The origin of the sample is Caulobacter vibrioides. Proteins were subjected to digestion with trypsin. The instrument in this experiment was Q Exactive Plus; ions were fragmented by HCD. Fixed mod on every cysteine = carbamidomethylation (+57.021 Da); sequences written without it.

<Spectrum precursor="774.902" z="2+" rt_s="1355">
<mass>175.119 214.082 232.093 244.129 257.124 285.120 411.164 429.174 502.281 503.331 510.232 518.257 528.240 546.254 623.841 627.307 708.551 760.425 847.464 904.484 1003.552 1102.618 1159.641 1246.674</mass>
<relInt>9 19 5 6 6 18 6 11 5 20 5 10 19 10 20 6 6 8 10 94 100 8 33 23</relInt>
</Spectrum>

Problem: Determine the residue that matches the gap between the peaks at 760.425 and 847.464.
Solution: The distance between the peaks is 87.039, which fits the residue mass of serine (S), 87.032.

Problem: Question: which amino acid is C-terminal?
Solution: Arginine, symbol R.

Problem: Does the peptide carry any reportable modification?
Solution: No, none.

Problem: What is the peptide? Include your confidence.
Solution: SGSASGVVGSAADSLKR
Certainty: almost certain

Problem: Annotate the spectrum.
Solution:
y1: 175.119
y4: 503.331
y7: 760.425
y8: 847.464
y9: 904.484
y10: 1003.552
y10 2+: 502.281
y11: 1102.618
y12: 1159.641
y13: 1246.674
y13 2+: 623.841
b3: 232.093
b7: 546.254
b3-H2O: 214.082
b4-H2O: 285.120
b6-H2O: 429.174
b7-H2O: 528.240
b8-H2O: 627.307
a7: 518.257
internal SGV: 244.129

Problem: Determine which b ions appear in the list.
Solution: b3 and b7.

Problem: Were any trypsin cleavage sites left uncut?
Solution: Missed cleavage count: 1; located after K16.

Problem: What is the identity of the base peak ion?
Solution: Ion: y10. m/z: 1003.552. Corresponds to the last 10 residues (VGSAADSLKR), charge 1+.

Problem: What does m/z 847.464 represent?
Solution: m/z 847.464 is labelled y8, which refers to the last 8 residues (SAADSLKR), charge 1+.